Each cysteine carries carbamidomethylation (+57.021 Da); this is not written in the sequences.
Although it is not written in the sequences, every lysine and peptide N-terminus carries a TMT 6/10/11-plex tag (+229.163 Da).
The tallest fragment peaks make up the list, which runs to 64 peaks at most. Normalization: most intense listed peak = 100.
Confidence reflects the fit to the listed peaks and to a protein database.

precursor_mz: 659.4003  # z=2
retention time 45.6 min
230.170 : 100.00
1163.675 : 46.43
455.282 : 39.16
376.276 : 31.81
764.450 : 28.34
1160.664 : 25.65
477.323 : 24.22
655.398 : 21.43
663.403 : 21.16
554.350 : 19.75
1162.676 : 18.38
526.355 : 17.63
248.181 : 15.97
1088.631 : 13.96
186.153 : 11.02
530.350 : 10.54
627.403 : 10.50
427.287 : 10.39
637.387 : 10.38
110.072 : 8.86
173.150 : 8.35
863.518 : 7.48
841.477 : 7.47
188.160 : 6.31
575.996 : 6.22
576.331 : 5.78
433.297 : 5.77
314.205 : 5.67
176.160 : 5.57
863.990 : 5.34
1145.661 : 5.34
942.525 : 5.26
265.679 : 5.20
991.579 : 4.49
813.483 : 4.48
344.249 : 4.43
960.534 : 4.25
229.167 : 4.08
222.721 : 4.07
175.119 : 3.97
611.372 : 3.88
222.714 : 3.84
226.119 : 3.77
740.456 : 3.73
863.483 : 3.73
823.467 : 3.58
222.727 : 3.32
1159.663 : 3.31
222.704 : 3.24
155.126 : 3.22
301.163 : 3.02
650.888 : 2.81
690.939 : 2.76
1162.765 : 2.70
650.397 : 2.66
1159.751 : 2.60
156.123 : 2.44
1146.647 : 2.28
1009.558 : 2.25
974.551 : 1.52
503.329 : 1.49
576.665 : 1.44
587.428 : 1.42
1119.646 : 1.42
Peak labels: tag ion (230.17), y1 (376.28), a2 (427.29), b2 (455.28), y2 (477.32), a3 (526.36), b3 (554.35), a4 (627.40), b4-H2O (637.39), precursor-H2O++ (650.40), precursor-NH3++ (650.89), b4 (655.40), y3 (663.40), y4 (764.45), a5 (813.48), b5-H2O (823.47), b5 (841.48), y5 (863.52), b6 (942.53), y6-NH3 (974.55), y6 (991.58)
Call: PQVTWTK (99%)
Calculated mass: 1316.7858 Da | Share of listed intensity explained: 57% | Cleavages seen: 6 of 6 | Protein match: Myosin-binding protein C, cardiac-type (Mybpc3, O70468) | Protein positions: 999-1005 | Taxon: Mus musculus | Stretches of unproven order: none

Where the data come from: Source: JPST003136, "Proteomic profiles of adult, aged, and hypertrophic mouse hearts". The sample was taken from Mus musculus. Sample details: strain: C57BL/6J; material: heart left ventricle. Proteins were cut into peptides with trypsin. These are HCD spectra acquired on Q Exactive.